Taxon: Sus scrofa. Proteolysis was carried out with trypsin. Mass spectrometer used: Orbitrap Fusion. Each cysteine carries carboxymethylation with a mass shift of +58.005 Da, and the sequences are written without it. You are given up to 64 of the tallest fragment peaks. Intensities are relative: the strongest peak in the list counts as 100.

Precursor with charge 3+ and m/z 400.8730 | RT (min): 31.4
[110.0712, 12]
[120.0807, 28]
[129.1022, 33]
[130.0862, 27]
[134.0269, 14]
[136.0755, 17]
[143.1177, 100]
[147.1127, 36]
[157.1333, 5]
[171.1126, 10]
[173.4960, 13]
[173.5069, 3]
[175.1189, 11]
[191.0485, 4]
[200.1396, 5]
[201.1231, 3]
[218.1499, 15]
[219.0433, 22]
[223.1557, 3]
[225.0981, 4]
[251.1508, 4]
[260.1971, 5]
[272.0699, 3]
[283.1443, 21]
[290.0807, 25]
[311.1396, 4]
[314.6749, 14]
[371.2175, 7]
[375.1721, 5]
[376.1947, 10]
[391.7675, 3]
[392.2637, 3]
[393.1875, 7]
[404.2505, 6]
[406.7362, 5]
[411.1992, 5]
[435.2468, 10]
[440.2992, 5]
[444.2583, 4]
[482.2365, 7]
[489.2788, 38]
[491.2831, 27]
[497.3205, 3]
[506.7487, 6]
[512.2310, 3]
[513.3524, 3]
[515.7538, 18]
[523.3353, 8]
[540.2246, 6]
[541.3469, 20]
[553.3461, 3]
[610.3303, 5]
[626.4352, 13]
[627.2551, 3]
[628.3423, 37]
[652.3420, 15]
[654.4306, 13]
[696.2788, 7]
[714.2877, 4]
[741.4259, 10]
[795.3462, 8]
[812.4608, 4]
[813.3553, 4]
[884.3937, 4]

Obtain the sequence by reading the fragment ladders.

Given a precursor m/z of 400.8730 and a charge of 3+, the neutral mass equals 1199.597 Da.

The y-ion series, read from the C-terminus, with a start of 19.018 (water plus a proton):
y1 147.1127: +128.0949 = K
y2 218.1499: +71.0372 = A
y4 404.2505: +186.1006 = a gap that may be S + V (this step gives no order)
y5 491.2831: +87.0326 = S
y6 628.3423: +137.0592 = H
y7 741.4259: +113.0836 = L/I
y8 812.4608: +71.0349 = A
What is left from the last y ion to MH+: 388.14 = a gap that this step does not resolve

b series, N-terminal residue first, counted from a proton (1.007):
b2 171.1126: +170.1053 = a gap that may be A + V, or G + L/I (this step gives no order)
b? 884.3937: +713.2811 = a gap that this step does not resolve
End of the b ladder to MH+ - H2O: 298.20 = a gap that this step does not resolve

Given the precursor mass, the b ion at 171.1126 and the y ion at 812.4608 break bonds that are 218.04 apart: a gap that may be C(+58.01) + G (this step gives no order)
Given the precursor mass, the b ion at 884.3937 and the y ion at 404.2505 break bonds that are 87.03 apart: S
Given the precursor mass, the b ion at 884.3937 and the y ion at 218.1499 break bonds that are 99.07 apart: V

These singly charged ions give only part of the sequence: [170.1053][218.04]ALHSSVAK. Any L could be I.

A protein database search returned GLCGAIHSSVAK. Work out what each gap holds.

- GL: calculated 170.106, observed 170.1053
- C[+58.0055]G: calculated 218.036, observed 218.04
The peptide's calculated mass is 1199.597 Da.

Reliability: almost certain, 99%
Peak annotations:
Imm-H 110.0712
y1-H2O+ 129.1022
y1-NH3+ 130.0862
a2+ 143.1177
y1+ 147.1127
b2+ 171.1126
internal CG-CO 191.0485
y2-H2O+ 200.1396
y2-NH3+ 201.1231
y2+ 218.1499
internal CG 219.0433
internal IH-CO 223.1557
internal HS 225.0981
internal IH 251.1508
internal CGA 290.0807
y6++ 314.6749
y7++ 371.2175
y4+ 404.2505
y8++ 406.7362
internal HSSV 411.1992
y9++ 435.2468
y5+ 491.2831
y10-H2O++ 506.7487
y10++ 515.7538
y6-H2O+ 610.3303
y6+ 628.3423
y7+ 741.4259
y8+ 812.4608
b9+ 884.3937